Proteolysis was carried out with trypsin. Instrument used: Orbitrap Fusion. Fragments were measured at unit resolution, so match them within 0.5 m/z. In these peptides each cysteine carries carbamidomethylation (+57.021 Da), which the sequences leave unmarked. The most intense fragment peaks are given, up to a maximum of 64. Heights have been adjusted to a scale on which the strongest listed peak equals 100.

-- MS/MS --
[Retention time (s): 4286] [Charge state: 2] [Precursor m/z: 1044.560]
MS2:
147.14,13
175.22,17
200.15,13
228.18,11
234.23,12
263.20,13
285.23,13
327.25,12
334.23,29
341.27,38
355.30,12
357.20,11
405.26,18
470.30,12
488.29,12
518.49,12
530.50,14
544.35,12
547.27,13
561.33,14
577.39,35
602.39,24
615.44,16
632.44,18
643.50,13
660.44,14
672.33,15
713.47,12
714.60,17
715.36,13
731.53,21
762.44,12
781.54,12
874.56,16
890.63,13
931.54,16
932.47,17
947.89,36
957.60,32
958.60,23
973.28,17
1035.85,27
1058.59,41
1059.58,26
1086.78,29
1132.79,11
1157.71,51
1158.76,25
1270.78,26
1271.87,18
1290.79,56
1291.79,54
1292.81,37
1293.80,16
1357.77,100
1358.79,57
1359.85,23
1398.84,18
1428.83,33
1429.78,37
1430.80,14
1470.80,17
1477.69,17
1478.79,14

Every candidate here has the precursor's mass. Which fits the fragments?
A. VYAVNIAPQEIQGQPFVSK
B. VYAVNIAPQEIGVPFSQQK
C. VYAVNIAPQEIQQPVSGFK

Pick A, VYAVNIAPQEIQGQPFVSK. The number of matched b and y ions is 14 for A, 11 for B and 12 for C.

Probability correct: 0.99
Ions assigned:
mz,ion
1357.77,y(12)
1358.79,y(12) M+1
577.39,y(5)
1428.83,y(13)
334.23,b(3)
1035.85,prec-H2O++
731.53,b(7)
632.44,a(6)
405.26,a(4)
660.44,b(6)
547.27,b(5)
643.50,b(6)-NH3
147.14,y(1)
263.20,b(2)
890.63,y(8)
713.47,b(7)-H2O
762.44,y(7)
234.23,y(2)
1132.79,y(10)